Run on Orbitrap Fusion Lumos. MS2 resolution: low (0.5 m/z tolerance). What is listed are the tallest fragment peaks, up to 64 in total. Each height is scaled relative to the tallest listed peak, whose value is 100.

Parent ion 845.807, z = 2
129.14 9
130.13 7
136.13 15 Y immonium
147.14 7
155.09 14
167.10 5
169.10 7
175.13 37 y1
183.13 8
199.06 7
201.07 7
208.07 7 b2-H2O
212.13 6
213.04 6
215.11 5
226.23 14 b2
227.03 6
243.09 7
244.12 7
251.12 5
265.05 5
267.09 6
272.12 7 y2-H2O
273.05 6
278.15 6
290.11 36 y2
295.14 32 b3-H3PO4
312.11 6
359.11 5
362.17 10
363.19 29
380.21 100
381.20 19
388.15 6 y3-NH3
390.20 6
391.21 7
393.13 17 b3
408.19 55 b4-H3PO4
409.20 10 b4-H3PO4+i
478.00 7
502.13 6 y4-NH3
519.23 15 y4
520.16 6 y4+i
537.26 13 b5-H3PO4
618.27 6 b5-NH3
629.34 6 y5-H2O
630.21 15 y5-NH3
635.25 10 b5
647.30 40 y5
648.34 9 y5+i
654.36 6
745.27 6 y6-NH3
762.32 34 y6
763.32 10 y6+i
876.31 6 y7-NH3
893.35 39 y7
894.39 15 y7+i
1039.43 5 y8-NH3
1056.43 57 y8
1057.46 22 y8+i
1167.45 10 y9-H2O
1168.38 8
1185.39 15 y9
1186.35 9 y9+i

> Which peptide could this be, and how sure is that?
- (-17.03)-QNS(+79.97)LEYMDQNDDR - very strong

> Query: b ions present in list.
b2, b3 and b5.

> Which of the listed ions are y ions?
y1, y2, y4, y5, y6, y7, y8 and y9.

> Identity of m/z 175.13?
The ion observed at m/z 175.13 is y1. It represents the last residue (R), charge 1+.

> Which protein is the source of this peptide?
Hepatic and glial cell adhesion molecule (Hepacam, Q640R3), residues 278 to 290.